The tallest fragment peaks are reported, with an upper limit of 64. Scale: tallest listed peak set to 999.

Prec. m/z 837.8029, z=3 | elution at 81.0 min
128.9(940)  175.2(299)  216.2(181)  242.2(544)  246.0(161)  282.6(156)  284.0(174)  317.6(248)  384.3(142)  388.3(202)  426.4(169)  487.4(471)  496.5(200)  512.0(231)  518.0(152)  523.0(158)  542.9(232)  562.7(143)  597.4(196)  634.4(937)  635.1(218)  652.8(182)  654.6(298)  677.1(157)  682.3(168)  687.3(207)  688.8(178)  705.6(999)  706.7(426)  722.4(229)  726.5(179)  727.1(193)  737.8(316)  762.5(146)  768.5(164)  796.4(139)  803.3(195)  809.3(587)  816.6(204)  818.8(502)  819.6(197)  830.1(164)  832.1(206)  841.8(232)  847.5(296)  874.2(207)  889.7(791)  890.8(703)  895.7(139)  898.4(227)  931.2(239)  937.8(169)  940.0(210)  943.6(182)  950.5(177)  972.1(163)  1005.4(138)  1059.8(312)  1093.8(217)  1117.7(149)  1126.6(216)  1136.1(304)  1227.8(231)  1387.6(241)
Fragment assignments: 175.2 y1, 242.2 b2, 388.3 y4, 487.4 y5, 634.4 y6, 705.6 y7, 706.7 y7 M+1, 727.1 b15++, 809.3 y17++, 818.8 y8, 819.6 y8 M+1, 832.1 p-H2O+++, 847.5 b18++, 889.7 y9, 895.7 b9, 940.0 b20++, 1059.8 y11, 1093.8 b11, 1136.1 y24++
Peptide matches:
* LKPGGTLVEPTSGNTGIALAFVAAAR (99%)
Chemical formula: C112H187N31O34; Theoretical neutral mass: 2510.3857 Da; Backbone bonds with an ion: 11 of 25; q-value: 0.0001; Neutral mass: 2510.387 Da

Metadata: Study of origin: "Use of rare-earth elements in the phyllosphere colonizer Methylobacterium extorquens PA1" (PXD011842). Sample source (organism): Methylorubrum extorquens PA1. The study examines how rare-earth elements such as La3+ regulate methanol dehydrogenases and other proteins in the phyllosphere bacterium Methylobacterium extorquens PA1. Proteomes of bacteria recovered from Arabidopsis thaliana leaves (in planta) were compared with those of bacteria grown on plates, and La3+-regulated proteins were identified in defined media. Experimental condition: strain: PA1; material: bacterial cells. Cleavage enzyme: trypsin. Which instrument and fragmentation? Orbitrap Fusion and HCD. Low-resolution MS/MS; allow 0.5 m/z on fragment masses.